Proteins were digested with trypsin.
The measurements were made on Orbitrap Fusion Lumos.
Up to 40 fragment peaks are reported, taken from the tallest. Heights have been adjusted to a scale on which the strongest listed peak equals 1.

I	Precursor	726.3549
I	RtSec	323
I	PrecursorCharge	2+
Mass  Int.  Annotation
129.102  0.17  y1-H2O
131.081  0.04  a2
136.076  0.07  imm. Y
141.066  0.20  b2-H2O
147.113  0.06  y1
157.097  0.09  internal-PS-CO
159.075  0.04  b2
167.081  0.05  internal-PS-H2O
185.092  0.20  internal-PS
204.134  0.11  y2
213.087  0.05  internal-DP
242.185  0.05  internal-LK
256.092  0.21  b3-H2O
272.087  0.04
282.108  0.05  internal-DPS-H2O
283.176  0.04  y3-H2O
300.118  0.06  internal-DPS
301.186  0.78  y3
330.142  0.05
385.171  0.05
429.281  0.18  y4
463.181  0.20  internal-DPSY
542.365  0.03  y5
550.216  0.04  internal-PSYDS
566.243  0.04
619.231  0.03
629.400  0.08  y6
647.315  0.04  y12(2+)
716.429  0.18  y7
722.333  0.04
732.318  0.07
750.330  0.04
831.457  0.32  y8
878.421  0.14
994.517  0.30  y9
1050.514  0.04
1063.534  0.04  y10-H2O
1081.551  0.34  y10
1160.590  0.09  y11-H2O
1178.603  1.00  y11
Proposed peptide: GTDPSYDSSLKPGK
How sure: 99%
Alternative assignments: nothing close
Formula: C62H98N16O24
Calculated mass: 1450.6940 Da
Error: +0.9 ppm
Explained intensity: 90%
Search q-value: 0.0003
Neutral mass: 1450.695 Da